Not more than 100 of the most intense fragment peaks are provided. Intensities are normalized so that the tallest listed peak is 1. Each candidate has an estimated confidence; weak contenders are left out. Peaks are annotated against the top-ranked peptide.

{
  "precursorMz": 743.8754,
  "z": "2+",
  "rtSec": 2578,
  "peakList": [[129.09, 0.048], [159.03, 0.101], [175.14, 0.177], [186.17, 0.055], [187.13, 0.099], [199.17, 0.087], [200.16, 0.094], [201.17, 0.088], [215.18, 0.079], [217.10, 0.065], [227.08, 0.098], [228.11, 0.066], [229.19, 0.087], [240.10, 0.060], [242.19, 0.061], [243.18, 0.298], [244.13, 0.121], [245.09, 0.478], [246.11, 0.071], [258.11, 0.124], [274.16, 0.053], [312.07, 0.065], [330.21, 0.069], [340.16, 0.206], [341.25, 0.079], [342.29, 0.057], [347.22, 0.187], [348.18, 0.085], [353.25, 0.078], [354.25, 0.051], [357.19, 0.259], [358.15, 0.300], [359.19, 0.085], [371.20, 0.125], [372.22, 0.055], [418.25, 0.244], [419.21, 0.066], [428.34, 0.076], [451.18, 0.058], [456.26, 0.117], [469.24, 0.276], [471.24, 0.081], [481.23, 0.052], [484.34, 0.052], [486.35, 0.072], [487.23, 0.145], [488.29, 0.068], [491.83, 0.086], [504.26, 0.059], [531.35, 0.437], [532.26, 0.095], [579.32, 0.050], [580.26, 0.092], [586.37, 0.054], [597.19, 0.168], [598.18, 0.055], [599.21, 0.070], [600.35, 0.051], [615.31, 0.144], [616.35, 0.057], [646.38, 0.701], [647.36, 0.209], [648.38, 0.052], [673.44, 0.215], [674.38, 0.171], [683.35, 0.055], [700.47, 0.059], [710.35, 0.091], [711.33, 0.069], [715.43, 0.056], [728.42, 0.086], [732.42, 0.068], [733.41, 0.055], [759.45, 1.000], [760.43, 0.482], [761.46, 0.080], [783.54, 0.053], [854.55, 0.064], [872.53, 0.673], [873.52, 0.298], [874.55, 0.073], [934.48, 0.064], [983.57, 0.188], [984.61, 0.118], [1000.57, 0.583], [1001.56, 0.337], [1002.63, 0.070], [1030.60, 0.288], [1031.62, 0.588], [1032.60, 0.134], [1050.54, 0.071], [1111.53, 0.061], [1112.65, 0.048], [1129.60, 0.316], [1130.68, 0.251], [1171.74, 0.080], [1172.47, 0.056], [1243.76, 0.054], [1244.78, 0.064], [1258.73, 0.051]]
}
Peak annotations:
  175.14 y1 +R
  347.22 y3 +GD
  418.25 y4 +A
  531.35 y5 +L
  646.38 y6 +D
  759.45 y7 +I
  872.53 y8 +I
  1000.57 y9 +Q
  1129.60 y10 +E
  245.09 b2 +ED
  358.15 b3 +L
  487.23 b4 +E
  615.31 b5 +Q
  728.42 b6 +I
  854.55 y8-H2O
  983.57 y9-NH3
  491.83 y9-H2O^2
  1111.53 y10-H2O
  227.08 b2-H2O
  340.16 b3-H2O
  469.24 b4-H2O
  710.35 b6-H2O
  217.10 a2
  359.19 b3 iso1
  419.21 y4 iso1
  532.26 y5 iso1
  616.35 b5 iso1
  647.36 y6 iso1
  760.43 y7 iso1
  873.52 y8 iso1
  984.61 y9-NH3 iso1
  1001.56 y9 iso1
  1130.68 y10 iso1
Peptide: EDLEQIIDLAGDR (99%)
Error: +3.5 ppm
Cleavages seen: 10 of 12
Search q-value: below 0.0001

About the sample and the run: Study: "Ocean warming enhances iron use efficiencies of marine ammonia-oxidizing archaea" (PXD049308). Sample source (organism): Nitrosopumilus maritimus SCM1. Sample details: strain: SCM1; material: whole cells; medium: trace metal clean medium with 1 mM ammonia. The digest was prepared with trypsin. Tandem mass spectra were obtained on Orbitrap Fusion. Expect fragment mass errors of up to 0.5 m/z.